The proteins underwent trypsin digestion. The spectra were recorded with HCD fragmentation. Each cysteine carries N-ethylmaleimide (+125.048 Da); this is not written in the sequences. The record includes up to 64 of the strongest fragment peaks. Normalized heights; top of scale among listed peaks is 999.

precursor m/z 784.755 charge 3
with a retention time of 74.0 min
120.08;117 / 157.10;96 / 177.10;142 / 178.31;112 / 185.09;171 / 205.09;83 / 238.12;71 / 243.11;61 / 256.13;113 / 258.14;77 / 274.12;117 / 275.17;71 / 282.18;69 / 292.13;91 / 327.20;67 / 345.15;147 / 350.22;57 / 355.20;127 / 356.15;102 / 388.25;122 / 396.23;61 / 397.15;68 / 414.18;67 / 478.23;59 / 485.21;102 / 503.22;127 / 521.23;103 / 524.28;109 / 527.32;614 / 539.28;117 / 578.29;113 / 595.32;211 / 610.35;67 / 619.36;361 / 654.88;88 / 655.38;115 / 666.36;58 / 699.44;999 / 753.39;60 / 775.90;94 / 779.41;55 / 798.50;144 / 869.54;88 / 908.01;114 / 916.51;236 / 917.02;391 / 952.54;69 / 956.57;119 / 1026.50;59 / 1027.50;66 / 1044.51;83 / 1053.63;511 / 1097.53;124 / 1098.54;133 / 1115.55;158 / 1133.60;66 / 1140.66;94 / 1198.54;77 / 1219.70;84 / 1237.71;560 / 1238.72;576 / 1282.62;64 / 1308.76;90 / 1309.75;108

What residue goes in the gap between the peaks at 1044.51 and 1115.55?
That is a gap of 71.04, so it matches alanine (A) (residue mass 71.04).

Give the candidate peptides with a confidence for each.
1. GFSASAPLANGAAPSPSAVPTILQK (99%)

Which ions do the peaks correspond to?
mz,ion
275.17,y2
388.25,y3
699.44,y6
350.22,y6^2
798.50,y7
869.54,y8
956.57,y9
1053.63,y10
527.32,y10^2
1140.66,y11
1237.71,y12
619.36,y12^2
1308.76,y13
654.88,y13^2
916.51,y19^2
205.09,b2
292.13,b3
521.23,b6
1044.51,b12
1115.55,b13
258.14,y2-17
1219.70,y12-18
610.35,y12-18^2
274.12,b3-18
345.15,b4-18
503.22,b6-18
1026.50,b12-18
1097.53,b13-18
177.10,a2
157.10,PS-28 internal
185.09,PS internal
238.12,SAP-18 internal
243.11,ANG internal
256.13,SAP internal
282.18,APL internal
355.20,PSAV internal
524.28,PLANGA internal
539.28,PSPSAV internal
120.08,imm. F
655.38,y13^2 isotope
917.02,y19^2 isotope
1027.50,b12-18 isotope
1098.54,b13-18 isotope
1238.72,y12 isotope
1309.75,y13 isotope

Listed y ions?
y2, y3, y6, y7, y8, y9, y10, y11, y12, y13 and y19.